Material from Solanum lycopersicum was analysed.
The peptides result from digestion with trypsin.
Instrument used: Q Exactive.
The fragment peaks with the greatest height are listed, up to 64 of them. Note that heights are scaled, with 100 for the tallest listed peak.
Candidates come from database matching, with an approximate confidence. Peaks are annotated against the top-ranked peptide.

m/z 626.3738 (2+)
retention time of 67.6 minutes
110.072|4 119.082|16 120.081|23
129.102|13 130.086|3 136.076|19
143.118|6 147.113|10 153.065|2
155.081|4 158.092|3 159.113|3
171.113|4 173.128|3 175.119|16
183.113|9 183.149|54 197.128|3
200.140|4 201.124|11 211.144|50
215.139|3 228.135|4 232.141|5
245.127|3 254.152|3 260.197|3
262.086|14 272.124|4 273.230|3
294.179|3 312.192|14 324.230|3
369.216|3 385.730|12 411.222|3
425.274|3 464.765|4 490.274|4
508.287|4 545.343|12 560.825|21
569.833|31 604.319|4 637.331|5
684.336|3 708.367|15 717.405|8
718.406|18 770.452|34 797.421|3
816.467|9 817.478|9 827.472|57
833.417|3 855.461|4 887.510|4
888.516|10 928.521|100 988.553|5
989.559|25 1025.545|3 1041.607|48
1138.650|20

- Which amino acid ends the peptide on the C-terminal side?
  Residue: arginine (R).

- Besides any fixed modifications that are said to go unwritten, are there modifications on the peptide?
  None.

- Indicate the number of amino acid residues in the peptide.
  Number of residues: 12.

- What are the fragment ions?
  928.521 y9; 827.472 y8; 183.149 a2; 211.144 b2; 1041.607 y10; 770.452 y7; 569.833 y11++; 560.825 y11-H2O++; 1138.650 y11; 175.119 y1; 312.192 int(PLT); 545.343 y5; 385.730 y7++; 201.124 int(SI); 183.113 int(SI-H2O); 143.118 int(IG-CO); 232.141 y2; 171.113 int(IG); 155.081 int(GP); 464.765 y9++; 425.274 b4; 215.139 int(LT); 294.179 int(PLT-H2O); 369.216 int(PLTG); 158.092 y1-NH3; 173.128 int(SI-CO); 324.230 b3; 197.128 int(LT-H2O)

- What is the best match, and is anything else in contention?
  IPLTGPQSIIGR
Conf.: secure

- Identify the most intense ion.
  That's y9 at m/z 928.521, in other words the last 9 residues (TGPQSIIGR), charge 1+.

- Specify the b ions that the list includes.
  b2, b3 and b4.

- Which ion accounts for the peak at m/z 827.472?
  The signal at m/z 827.472 corresponds to y8, namely the last 8 residues (GPQSIIGR), charge 1+.